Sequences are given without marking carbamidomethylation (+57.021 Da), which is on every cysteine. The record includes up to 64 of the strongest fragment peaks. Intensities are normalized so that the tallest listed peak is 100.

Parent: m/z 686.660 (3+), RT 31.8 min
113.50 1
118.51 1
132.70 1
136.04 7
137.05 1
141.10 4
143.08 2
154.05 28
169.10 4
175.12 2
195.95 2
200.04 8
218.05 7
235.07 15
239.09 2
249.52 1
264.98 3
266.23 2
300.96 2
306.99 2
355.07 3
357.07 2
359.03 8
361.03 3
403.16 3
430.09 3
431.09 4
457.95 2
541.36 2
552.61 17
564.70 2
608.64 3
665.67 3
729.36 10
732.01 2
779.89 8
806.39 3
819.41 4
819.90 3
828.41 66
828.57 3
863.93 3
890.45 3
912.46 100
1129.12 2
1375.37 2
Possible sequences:
1. SM(ox)PAPTTTTPEEEERPLR: fairly confident, 90%
Modifications: oxidation on M2; Explained intensity: 63%; Bonds covered: 7 of 17; From protein: Soluble scavenger receptor cysteine-rich domain-containing protein SSC5D (SSC5D, A1L4H1); Protein positions: 1553-1570; Species: Homo sapiens; Observed mass: 2056.958 Da; Order taken from the database: S1-M2, T7-E14, R15-L17
Labelled peaks: 175.12 [y1 +R] | 541.36 [y4 +RPL] | 729.36 [y12(2+)] | 779.89 [y13(2+) +T] | 828.41 [y14(2+) +P] | 863.93 [y15(2+) +A] | 912.46 [y16(2+) +P] | 608.64 [y16(3+)] | 235.07 [b2 +SM(ox)] | 403.16 [b4 +PA] | 819.41 [y14-H2O(2+)] | 819.90 [y14-NH3(2+)] | 141.10 [int. PA-CO] | 169.10 [int. PA]

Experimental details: The biological material was derived from Homo sapiens. Frag. method: HCD.